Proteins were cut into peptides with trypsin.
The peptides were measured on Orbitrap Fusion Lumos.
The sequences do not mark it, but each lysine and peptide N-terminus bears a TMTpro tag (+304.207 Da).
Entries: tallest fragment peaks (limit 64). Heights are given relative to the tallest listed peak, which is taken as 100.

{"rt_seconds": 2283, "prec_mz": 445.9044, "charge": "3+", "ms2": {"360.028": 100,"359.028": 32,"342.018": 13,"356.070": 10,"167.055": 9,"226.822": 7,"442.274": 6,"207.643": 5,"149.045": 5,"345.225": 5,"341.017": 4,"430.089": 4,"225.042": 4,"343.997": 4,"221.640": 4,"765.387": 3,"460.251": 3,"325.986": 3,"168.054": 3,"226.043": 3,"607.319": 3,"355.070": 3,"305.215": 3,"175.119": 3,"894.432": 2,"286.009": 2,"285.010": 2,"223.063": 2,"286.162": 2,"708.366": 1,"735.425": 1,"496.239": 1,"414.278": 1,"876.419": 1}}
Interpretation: HQ[+0.9840]GTFDVAR 90%
Calculated monoisotopic mass: 1334.6904 Da | Precursor error: +0.8 ppm | Explained intensity: 15% | Bonds covered: 7 of 8 | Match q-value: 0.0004 | Neutral mass: 1334.691 Da
Fragment assignments: 175.119 y1 | 345.225 y3 | 460.251 y4 | 607.319 y5 | 708.366 y6 | 765.387 y7 | 894.432 y8 | 442.274 b1 | 221.640 b1 2+ | 286.162 b2 2+ | 496.239 b6 2+ | 876.419 y8-H2O | 414.278 a1 | 305.215 cleaved tag